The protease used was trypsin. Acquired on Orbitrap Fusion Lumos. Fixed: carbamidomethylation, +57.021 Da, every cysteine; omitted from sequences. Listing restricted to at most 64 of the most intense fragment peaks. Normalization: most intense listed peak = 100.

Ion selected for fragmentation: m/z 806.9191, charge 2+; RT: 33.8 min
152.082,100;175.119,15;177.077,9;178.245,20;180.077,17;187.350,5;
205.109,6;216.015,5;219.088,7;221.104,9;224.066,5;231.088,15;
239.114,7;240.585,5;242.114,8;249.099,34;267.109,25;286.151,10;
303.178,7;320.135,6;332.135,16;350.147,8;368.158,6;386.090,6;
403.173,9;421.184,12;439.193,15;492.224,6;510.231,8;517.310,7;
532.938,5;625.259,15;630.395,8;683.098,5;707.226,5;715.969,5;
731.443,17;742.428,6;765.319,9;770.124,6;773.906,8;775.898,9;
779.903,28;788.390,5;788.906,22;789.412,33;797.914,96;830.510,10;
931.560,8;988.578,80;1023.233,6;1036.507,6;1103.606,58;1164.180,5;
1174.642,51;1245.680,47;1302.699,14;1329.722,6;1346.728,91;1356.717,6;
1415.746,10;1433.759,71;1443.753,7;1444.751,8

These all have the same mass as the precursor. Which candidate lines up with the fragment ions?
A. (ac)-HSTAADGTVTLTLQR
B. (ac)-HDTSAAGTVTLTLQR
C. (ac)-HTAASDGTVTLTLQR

It is A, (ac)-HSTAADGTVTLTLQR. Looking at matched b and y ions, we get 20 for A, 12 for B and 14 for C.

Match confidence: 90%
Peak identities: a1 at 152.082, y1 at 175.119, b1 at 180.077, a2 at 239.114, b2-H2O at 249.099, b2 at 267.109, y2-NH3 at 286.151, y2 at 303.178, b3-H2O at 350.147, b3 at 368.158, b4-H2O at 421.184, b4 at 439.193, b10^2+ at 492.224, b5 at 510.231, y4 at 517.310, b6 at 625.259, y5 at 630.395, y6 at 731.443, b8-H2O at 765.319, precursor-H2O^2+ at 797.914, y7 at 830.510, y8 at 931.560, y9 at 988.578, y10 at 1103.606, y11 at 1174.642, y12 at 1245.680, y13 at 1346.728, y14-H2O at 1415.746, y14 at 1433.759